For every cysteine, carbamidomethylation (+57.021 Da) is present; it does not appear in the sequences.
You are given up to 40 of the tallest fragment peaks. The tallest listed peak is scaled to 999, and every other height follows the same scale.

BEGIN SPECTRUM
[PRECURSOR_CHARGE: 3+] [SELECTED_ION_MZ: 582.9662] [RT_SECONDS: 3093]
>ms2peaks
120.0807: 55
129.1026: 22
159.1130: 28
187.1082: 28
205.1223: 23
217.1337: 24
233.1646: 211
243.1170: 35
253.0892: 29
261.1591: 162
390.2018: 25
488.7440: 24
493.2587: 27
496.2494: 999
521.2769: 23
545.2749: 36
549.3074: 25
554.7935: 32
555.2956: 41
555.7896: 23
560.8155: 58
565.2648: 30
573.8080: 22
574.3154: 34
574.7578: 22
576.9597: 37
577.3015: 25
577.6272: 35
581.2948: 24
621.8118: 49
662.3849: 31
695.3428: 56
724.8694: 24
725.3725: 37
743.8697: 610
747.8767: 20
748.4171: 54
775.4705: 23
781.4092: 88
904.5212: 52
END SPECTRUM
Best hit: LFPFLKCPYQMFR
Probability correct: 0.90
PTMs: only the fixed ones; Precursor error: -1.0 ppm; Backbone bonds with an ion: 6 of 12; Precursor neutral mass: 1745.877 Da
Peaks accounted for:
120.0807 immonium F
233.1646 a2+
261.1591 b2+
496.2494 y11+++
545.2749 y12+++
565.2648 y8++
576.9597 precursor-H2O+++
581.2948 y4+
621.8118 y9++
695.3428 y10++
743.8697 y11++

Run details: Fragmentation type: HCD. These are synthetic peptides, not a digest.